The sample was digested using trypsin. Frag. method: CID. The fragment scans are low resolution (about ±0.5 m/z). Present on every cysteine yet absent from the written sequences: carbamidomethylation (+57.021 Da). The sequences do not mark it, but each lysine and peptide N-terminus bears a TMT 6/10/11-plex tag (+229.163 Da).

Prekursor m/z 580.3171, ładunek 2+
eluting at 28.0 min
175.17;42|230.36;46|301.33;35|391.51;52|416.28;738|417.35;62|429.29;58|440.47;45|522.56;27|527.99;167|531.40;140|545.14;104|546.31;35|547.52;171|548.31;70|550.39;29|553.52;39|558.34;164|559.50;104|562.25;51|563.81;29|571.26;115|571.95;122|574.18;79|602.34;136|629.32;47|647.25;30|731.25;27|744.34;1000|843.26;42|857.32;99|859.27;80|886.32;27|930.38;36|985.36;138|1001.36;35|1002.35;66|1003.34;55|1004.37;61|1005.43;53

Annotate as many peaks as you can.
175.17 y_1 +R | 416.28 y_3 +LQ | 531.40 y_4 +D | 602.34 y_5 +A | 731.25 y_6 +E | 859.27 y_7 +Q | 301.33 b_1 +A | 429.29 b_2 +Q | 558.34 b_3 +E | 629.32 b_4 +A | 744.34 b_5 +D | 857.32 b_6 +L | 571.26 p-H2O++ | 417.35 y_3 M+1

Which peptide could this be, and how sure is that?
AQEADLQR (secure)